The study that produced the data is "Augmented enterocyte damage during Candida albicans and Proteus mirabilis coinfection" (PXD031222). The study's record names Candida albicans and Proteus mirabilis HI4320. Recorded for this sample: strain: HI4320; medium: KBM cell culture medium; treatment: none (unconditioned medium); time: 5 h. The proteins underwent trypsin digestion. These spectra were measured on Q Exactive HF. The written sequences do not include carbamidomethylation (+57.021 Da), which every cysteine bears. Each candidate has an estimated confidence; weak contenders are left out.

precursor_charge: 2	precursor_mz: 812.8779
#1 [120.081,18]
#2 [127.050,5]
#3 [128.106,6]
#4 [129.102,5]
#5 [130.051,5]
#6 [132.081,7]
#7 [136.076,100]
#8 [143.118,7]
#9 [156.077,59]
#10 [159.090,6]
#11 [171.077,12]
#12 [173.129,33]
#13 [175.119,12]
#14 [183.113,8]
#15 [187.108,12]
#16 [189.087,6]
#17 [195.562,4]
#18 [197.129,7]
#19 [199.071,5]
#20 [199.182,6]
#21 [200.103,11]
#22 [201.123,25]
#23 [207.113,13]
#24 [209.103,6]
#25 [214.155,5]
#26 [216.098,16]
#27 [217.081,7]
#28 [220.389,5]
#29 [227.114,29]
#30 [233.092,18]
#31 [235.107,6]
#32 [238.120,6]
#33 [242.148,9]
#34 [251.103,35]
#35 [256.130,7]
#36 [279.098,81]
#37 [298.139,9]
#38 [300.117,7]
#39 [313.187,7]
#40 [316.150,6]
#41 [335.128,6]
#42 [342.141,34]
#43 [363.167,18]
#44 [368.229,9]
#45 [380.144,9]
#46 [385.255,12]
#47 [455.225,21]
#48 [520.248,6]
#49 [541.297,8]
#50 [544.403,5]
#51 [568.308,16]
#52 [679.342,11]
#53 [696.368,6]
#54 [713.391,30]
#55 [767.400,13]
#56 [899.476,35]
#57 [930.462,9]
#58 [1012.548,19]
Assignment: YDVTSEYAQLLDAH (0.99)
Elemental formula: C72H105N17O26
Calculated mass: 1623.7417 Da
Bond coverage: 9 of 13
Source protein: Peptidoglycan-associated lipoprotein (pal, B4ESS5)
Species: Proteus mirabilis
Measured neutral mass: 1623.741 Da
Termini: one end was not made by the enzyme
Order not fixed by the main ion series: Y1-D2, V3-E6
Peak assignments: immonium Y (136.076); y1 (156.077); internal TS-H2O (171.077); internal VT-CO (173.129); internal VT-H2O (183.113); internal TS (189.087); internal SE-H2O (199.071); internal AQ (200.103); internal VT (201.123); internal YA-CO (207.113); y2-H2O (209.103); internal QL-CO (214.155); internal SE (217.081); y2 (227.114); internal YA (235.107); internal QL (242.148); a2 (251.103); b2 (279.098); internal DVT-H2O (298.139); internal AQL (313.187); internal DVT (316.150); y3 (342.141); internal YAQ (363.167); internal SEY (380.144); y4 (455.225); y5 (568.308); y6-NH3 (679.342); y6 (696.368); y7 (767.400); y8 (930.462)